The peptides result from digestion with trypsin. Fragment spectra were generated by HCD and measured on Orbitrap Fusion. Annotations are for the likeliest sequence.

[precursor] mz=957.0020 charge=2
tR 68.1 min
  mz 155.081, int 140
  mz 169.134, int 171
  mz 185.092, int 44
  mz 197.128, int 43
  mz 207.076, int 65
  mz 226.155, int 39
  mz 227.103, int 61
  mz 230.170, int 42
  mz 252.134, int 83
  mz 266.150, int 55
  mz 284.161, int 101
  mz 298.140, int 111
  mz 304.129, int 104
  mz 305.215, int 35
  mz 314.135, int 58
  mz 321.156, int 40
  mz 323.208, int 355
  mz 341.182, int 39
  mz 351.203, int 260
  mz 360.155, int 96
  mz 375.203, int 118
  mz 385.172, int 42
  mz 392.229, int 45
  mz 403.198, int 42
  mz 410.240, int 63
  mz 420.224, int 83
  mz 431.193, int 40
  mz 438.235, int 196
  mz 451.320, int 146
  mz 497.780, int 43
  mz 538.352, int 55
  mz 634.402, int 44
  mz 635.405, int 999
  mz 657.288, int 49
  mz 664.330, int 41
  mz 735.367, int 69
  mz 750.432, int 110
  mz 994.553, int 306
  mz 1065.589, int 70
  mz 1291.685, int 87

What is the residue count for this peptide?
16 residues long.

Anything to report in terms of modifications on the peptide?
Yes. Reportable: acetylation on the N-terminus and a TMTpro tag on K16.

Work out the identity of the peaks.
y3 635.41; y6 994.55; PGPV internal 351.20; PGPVS internal 438.24; PV-CO internal 169.13; y1 451.32; PG internal 155.08; PEA internal 298.14; y4 750.43; PVS internal 284.16; PFD internal 360.16; y9 1291.69; PGP internal 252.13; y7 1065.59; PE internal 227.10; SPE internal 314.14; PVS-H2O internal 266.15; y2 538.35; PEAPFD internal 657.29; b2 185.09; PV internal 197.13; SPEA internal 385.17; b4-H2O 321.16; APFD internal 431.19; GPVS internal 341.18; tag ion 305.22

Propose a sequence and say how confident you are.
1. (ac)-AAPGPVSPEAPFDPSK(tmtpro) (confidence 0.98)

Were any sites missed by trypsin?
No missed cleavages.

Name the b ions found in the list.
b2.

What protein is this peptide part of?
HIG1 domain family, member 2A (Higd2a, F7FGX2), residues 2 to 17.